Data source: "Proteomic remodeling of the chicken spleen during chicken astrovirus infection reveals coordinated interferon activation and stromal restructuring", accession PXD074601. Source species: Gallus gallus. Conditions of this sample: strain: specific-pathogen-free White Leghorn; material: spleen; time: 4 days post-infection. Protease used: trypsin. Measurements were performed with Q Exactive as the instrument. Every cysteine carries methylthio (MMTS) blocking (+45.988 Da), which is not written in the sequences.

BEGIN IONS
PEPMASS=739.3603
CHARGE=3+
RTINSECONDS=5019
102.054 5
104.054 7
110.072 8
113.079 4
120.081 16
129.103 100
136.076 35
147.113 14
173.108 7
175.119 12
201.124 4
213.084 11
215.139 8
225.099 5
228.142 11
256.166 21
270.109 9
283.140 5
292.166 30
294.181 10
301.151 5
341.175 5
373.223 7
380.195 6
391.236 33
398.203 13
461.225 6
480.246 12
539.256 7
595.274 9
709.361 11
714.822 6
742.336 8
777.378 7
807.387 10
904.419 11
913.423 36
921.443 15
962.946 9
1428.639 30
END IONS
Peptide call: YKVPDGKPENQFAFN(+0.98)GEFK, 98%
Mods: deamidation on N15
Elemental formula: C103H146N24O31
Monoisotopic mass: 2215.0586 Da
Share of listed intensity explained: 72%
Measured neutral mass: 2215.059 Da
Order not shown by the fragments: Y1-K2, P4-D5, G6-K7, P8-A13, G16-E17
Peaks accounted for:
147.113  y1
294.181  y2
480.246  y4
595.274  y5
742.336  y6
1428.639  y12
714.822  y12++
807.387  y14++
913.423  y16++
962.946  y17++
292.166  b2
391.236  b3
129.103  y1-H2O
904.419  y16-H2O++
373.223  b3-H2O
270.109  internal-PDG
301.151  internal-DGK
398.203  internal-PDGK
102.054  Imm-E
120.081  Imm-F
136.076  Imm-Y